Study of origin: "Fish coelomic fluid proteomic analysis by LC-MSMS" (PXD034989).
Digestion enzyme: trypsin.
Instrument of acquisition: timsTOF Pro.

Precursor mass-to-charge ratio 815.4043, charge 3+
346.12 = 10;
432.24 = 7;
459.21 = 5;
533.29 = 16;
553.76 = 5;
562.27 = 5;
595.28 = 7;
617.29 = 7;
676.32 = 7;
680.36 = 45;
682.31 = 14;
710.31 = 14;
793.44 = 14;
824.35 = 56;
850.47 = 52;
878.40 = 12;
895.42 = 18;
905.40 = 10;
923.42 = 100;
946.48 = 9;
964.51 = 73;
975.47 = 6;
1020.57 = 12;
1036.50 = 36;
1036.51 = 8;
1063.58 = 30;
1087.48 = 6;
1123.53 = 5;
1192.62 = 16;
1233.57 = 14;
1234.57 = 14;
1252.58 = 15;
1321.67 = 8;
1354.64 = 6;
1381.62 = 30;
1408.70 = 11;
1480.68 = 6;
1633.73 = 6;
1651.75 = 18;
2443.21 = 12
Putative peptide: LHSEQDNVLSEEVNGIFTTSPK
ID confidence: confident, 99%
Other contenders: none
PTMs: none; Molecular formula: C105H166N28O39; Monoisotopic mass: 2443.1867 Da; Explained intensity: 82%; Backbone bonds with an ion: 14 of 21; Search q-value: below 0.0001; Stretches of unproven order: L1-Q5, T19-K22
Assigned peaks:
- 346.12: int SEE
- 432.24: y4+
- 459.21: int LSEE
- 533.29: y5+
- 553.76: b10-NH3++
- 562.27: b10++
- 595.28: b5+
- 680.36: y6+
- 682.31: b12-H2O++
- 710.31: b6+
- 793.44: y7+
- 824.35: b7+
- 850.47: y8+
- 895.42: a8+
- 923.42: b8+
- 964.51: y9+
- 1036.51: b9+
- 1063.58: y10+
- 1123.53: b10+
- 1192.62: y11+
- 1234.57: b11-H2O+
- 1252.58: b11+
- 1321.67: y12+
- 1381.62: b12+
- 1408.70: y13+
- 1480.68: b13+
- 1633.73: b15-H2O+
- 1651.75: b15+